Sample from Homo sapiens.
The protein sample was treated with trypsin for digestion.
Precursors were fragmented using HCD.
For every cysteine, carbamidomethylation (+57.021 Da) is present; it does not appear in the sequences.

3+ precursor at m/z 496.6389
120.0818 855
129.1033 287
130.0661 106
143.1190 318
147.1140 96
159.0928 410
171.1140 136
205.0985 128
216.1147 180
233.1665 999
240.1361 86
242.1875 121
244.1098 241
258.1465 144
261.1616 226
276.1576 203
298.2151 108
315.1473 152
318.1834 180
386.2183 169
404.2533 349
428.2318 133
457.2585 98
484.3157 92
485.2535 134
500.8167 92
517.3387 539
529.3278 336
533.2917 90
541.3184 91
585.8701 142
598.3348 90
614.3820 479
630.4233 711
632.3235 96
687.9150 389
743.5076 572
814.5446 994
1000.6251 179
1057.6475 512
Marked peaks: 147.1140 [y1]; 276.1576 [y2]; 404.2533 [y3]; 517.3387 [y4]; 630.4233 [y5]; 743.5076 [y6]; 814.5446 [y7]; 1000.6251 [y8]; 500.8167 [y8++]; 1057.6475 [y9]; 529.3278 [y9++]; 585.8701 [y10++]; 614.3820 [y11++]; 687.9150 [y12++]; 261.1616 [b2]; 318.1834 [b3]; 129.1033 [y1-H2O]; 258.1465 [y2-H2O]; 233.1665 [a2]; 143.1190 [int. GL-CO]; 171.1140 [int. GL]; 205.0985 [int. FG]; 216.1147 [int. GW-CO]; 242.1875 [int. LK]; 244.1098 [int. GW]; 298.2151 [int. AII]; 315.1473 [int. GWA]; 428.2318 [int. LGWA]; 484.3157 [int. ILKE]; 120.0818 [immonium F]; 159.0928 [immonium W]
Peptide call: IFGLGWAIILKEK - high
Mods: none
Chemical formula: C74H118N16O16
Theoretical neutral mass: 1486.8912 Da
Protein's organism: Homo sapiens
Precursor neutral mass: 1486.895 Da
Residues whose order the peaks leave open: none